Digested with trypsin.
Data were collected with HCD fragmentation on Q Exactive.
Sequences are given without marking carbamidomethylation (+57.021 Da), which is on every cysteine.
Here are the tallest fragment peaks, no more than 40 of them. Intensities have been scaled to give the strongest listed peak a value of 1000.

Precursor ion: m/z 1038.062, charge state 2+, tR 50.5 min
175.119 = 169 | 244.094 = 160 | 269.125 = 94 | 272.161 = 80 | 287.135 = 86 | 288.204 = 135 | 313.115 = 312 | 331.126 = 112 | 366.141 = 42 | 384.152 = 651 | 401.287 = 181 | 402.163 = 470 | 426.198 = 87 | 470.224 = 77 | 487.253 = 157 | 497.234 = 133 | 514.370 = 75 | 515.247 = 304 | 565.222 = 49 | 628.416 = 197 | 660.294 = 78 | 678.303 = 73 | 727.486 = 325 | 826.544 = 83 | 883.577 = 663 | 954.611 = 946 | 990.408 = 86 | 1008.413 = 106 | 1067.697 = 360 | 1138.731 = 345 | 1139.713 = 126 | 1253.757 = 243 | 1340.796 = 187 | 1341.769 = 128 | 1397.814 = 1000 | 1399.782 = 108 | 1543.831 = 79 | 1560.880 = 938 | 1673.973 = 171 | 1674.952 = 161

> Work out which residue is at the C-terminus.
That is arginine (R).

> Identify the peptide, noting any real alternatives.
1. DGASAIYGSDAIAGVVNIILR (confidence 99%)

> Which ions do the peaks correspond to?
y1 = 175.119 | b3 = 244.094 | int(SAI) = 272.161 | int(GASA) = 287.135 | y2 = 288.204 | b4-H2O = 313.115 | b4 = 331.126 | b5-H2O = 384.152 | y3 = 401.287 | b5 = 402.163 | a6 = 487.253 | b6-H2O = 497.234 | y4 = 514.370 | b6 = 515.247 | y5 = 628.416 | b7-H2O = 660.294 | b7 = 678.303 | y6 = 727.486 | y7 = 826.544 | y8 = 883.577 | y9 = 954.611 | b11-H2O = 990.408 | y10 = 1067.697 | y11 = 1138.731 | y12 = 1253.757 | y13 = 1340.796 | y14 = 1397.814 | y15 = 1560.880 | y16 = 1673.973

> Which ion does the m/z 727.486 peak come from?
The peak at m/z 727.486 is the ion y6, which here means the last 6 residues (VNIILR), charge 1+.